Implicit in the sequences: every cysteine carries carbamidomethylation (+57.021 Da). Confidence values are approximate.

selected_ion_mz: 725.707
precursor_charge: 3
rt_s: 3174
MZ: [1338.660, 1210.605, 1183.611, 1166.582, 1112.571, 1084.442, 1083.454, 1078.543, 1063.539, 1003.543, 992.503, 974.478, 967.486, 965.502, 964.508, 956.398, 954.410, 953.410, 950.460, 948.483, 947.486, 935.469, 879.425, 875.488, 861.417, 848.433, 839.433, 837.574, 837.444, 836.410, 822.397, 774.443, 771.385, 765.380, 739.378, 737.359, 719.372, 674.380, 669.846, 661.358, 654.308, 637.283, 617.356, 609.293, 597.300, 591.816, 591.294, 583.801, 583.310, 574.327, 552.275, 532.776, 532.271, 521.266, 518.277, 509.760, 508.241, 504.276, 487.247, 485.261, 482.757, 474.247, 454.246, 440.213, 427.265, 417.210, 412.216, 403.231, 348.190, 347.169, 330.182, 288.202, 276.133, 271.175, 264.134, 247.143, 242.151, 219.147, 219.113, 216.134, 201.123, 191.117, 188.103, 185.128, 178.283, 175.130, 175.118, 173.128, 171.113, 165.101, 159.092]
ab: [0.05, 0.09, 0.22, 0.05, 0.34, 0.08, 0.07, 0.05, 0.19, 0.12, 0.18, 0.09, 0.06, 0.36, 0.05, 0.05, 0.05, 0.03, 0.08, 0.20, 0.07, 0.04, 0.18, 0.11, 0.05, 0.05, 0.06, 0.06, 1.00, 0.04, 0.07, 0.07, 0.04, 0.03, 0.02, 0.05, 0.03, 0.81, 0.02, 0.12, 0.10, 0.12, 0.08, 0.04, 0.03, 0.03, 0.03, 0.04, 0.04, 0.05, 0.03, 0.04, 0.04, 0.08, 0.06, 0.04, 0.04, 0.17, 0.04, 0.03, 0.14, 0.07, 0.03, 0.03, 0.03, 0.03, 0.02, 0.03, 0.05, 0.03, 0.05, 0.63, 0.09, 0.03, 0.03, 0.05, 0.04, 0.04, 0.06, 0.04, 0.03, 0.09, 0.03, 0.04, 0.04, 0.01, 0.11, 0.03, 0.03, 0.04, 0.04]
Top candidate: KSEYEK(gg)IAFQYGITDLR, probability 0.99
Molecular formula: C98H151N25O31 | Calculated mass: 2174.1008 Da | Bond coverage: 14 of 16 | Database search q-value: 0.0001 | Taxon: Mus musculus | Precursor neutral mass: 2174.099 Da
Peak assignments: 171.11 (internal GI) | 175.12 (y1) | 185.13 (internal IA) | 191.12 (internal AF-CO) | 216.13 (b2) | 219.11 (internal AF) | 271.18 (y2-NH3) | 276.13 (internal FQ) | 288.20 (y2) | 347.17 (internal AFQ) | 403.23 (y3) | 427.27 (internal K(gg)IA) | 440.21 (b6++) | 474.25 (y8-H2O++) | 487.25 (y4-NH3) | 504.28 (y4) | 508.24 (b4) | 532.27 (b8++) | 532.78 (b8++ isotope) | 583.31 (y10-H2O++) | 583.80 (y10-NH3++) | 597.30 (b9-NH3++) | 617.36 (y5) | 637.28 (b5) | 674.38 (y6) | 836.41 (b13++) | 837.44 (y7) | 861.42 (b6-H2O) | 879.43 (b6) | 947.49 (y8-H2O) | 948.48 (y8-NH3) | 964.51 (a7) | 965.50 (y8) | 974.48 (b7-H2O) | 992.50 (b7) | 1063.54 (b8) | 1112.57 (y9) | 1166.58 (y10-NH3) | 1183.61 (y10) | 1210.61 (b9) | 1338.66 (b10)

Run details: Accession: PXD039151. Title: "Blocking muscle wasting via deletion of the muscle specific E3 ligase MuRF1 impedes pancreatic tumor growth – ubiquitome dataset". The sample was prepared from Mus musculus. The sample: material: tibialis anterior muscle (pooled); extract: diGly (K-ε-GG) ubiquitin remnant peptide enrichment. Proteolysis was carried out with trypsin. Which instrument and fragmentation? Orbitrap Fusion Lumos and HCD.